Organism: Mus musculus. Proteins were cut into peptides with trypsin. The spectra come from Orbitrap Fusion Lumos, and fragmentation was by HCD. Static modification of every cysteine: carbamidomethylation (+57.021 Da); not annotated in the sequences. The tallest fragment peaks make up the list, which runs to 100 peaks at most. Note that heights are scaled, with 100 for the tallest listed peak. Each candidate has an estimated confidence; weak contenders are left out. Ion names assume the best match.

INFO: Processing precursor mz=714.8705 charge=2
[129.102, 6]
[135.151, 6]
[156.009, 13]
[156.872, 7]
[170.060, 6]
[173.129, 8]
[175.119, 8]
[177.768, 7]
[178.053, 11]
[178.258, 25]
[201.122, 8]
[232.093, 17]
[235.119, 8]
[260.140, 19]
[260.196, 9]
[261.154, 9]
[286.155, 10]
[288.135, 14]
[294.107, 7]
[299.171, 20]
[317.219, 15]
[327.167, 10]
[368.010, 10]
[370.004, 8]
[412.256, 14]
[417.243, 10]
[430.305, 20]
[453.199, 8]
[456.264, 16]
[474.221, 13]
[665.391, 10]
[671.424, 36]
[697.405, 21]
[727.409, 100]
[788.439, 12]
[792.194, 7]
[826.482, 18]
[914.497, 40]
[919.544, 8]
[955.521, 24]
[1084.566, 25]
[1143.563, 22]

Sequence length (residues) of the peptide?
Its length is 14 residues.

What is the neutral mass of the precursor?
1427.726 Da = 2 × (m/z − 1.00728).

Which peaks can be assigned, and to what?
129.102 (y1-H2O); 232.093 (b3); 261.154 (y2); 327.167 (b4-H2O); 417.243 (y4); 474.221 (b5); 727.409 (y7); 826.482 (y8); 955.521 (y9); 1084.566 (y10)

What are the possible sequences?
SGSLEEVPNVGVNK (prob. 0.99)